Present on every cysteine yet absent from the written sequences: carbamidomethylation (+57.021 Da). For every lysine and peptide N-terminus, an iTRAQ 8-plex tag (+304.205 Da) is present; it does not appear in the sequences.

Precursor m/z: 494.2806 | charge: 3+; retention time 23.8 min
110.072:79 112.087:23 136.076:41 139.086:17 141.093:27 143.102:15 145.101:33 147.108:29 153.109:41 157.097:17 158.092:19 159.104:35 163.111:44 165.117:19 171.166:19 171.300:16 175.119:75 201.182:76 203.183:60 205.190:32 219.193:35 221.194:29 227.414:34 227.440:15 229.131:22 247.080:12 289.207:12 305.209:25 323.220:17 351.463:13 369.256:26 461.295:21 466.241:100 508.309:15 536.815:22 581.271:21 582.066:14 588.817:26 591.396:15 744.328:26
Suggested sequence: KYDGYAR
Confidence: almost certain
Modifications: only the fixed ones
Chemical formula: C53[13C]14H105N17[15N]2O18
Explained intensity: 32%
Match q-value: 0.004
Precursor neutral mass: 1479.820 Da
Order not fixed by the main ion series: Y5-A6
Assigned peaks: 112.087 [R-NH3 immonium] | 136.076 [Y immonium] | 158.092 [y1-NH3] | 175.119 [y1] | 229.131 [y2-NH3] | 369.256 [b1++] | 466.241 [y4] | 508.309 [b3++] | 536.815 [b4++] | 581.271 [y5] | 744.328 [y6]

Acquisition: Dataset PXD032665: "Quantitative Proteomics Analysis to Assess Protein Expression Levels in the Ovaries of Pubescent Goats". The sample analysed here came from Capra hircus. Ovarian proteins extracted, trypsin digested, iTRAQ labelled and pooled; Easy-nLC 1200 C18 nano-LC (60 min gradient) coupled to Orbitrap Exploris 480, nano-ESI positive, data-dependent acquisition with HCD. Experimental condition: strain: Anhui white goat; material: ovary; itraq mix: prepubertal and pubertal ovaries. Proteolysis: trypsin.